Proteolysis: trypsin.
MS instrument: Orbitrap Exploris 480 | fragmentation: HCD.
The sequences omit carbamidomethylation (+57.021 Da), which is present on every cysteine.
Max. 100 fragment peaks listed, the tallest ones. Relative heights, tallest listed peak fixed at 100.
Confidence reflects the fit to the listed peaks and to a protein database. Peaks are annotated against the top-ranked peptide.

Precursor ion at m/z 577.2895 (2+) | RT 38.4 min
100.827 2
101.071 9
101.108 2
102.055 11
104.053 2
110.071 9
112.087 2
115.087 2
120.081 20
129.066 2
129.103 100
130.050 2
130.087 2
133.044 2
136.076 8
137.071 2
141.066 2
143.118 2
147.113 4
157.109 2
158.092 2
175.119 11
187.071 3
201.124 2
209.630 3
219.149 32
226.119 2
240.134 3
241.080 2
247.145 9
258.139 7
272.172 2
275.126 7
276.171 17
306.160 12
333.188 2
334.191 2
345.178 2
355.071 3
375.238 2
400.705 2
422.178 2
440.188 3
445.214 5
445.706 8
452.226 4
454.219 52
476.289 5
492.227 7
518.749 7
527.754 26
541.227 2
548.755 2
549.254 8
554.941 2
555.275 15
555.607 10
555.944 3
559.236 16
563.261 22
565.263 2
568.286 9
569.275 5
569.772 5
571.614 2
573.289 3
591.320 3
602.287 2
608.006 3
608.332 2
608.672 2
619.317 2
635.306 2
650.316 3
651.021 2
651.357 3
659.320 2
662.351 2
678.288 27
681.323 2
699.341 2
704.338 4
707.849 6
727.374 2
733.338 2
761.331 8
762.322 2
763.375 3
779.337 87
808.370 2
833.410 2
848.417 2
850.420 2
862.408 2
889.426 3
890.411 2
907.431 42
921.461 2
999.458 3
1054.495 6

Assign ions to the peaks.
101.07 → internal AG-28
101.11 → Imm-K
102.06 → Imm-E
104.05 → Imm-M
112.09 → Imm-R-17
120.08 → Imm-F
129.07 → internal AG
157.11 → y1-18
158.09 → y1-17
175.12 → y1
187.07 → internal DA
219.15 → a2
247.15 → b2
276.17 → internal FK
306.16 → y2
345.18 → internal KTD
375.24 → b3
445.21 → y8-18^2
445.71 → y8-17^2
454.22 → y8^2
476.29 → b4
492.23 → y4
518.75 → y9-18^2
527.75 → y9^2
563.26 → y5
568.29 → parent-18^2
591.32 → b5
662.35 → b6
678.29 → y6
761.33 → y7-18
779.34 → y7
848.42 → b8
889.43 → y8-18
890.41 → y8-17
907.43 → y8
1054.50 → y9

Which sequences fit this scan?
VFKTDAGEMR
Match probability: 99%

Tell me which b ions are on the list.
b2, b3, b4, b5, b6 and b8.

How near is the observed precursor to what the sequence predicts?
The m/z should be 577.2871 in theory, so the error is +4.1 ppm.

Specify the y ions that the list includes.
y1, y2, y4, y5, y6, y7, y8 and y9.